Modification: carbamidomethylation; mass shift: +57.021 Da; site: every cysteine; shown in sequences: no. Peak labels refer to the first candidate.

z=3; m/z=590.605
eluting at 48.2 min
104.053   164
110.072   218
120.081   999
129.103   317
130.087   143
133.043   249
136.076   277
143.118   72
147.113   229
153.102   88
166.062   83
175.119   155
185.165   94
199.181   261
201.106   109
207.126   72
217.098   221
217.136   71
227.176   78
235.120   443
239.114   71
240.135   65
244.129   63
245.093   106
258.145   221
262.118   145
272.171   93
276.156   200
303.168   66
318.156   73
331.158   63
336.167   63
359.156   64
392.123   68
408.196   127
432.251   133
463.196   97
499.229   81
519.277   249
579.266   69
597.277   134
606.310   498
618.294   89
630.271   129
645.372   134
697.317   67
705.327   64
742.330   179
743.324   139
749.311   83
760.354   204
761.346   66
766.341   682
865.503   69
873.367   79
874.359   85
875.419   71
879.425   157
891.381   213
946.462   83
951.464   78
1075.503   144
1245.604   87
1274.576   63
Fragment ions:
104.053  immonium M
110.072  immonium H
120.081  immonium F
129.103  y1-H2O
130.087  y1-NH3
133.043  immonium C(cam)
136.076  immonium Y
147.113  y1
207.126  int(PH-CO)
235.120  int(PH)
239.114  int(HT)
244.129  int(SGV)
245.093  b2-NH3
258.145  y2-H2O
262.118  b2
276.156  y2
318.156  int(PHT-H2O)
336.167  int(PHT)
392.123  int(CSSG)
408.196  int(YMI)
432.251  y4
499.229  int(PHTY)
519.277  y5
579.266  b5-H2O
597.277  b5
606.310  y6
630.271  int(PHTYM)
697.317  y12-H2O++
742.330  b6-H2O
743.324  b6-NH3
749.311  y7-NH3
766.341  y7
873.367  b7-H2O
874.359  b7-NH3
879.425  y8
891.381  b7
1274.576  y11
First choice: FNPHTYMICSSGVEK - near certain
Chemical formula: C77H116N20O24S2; Bonds covered: 10 of 14; Protein: DDB1- and CUL4-associated factor 5 (DCAF5, Q96JK2); Residues: 341-355; Observed mass: 1768.793 Da

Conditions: Origin (species): Homo sapiens. Sample conditions: material: kidney tissue; method: LC-MS/MS, Q Exactive HF. The protein sample was treated with trypsin for digestion. For these spectra the fragmentation method was HCD.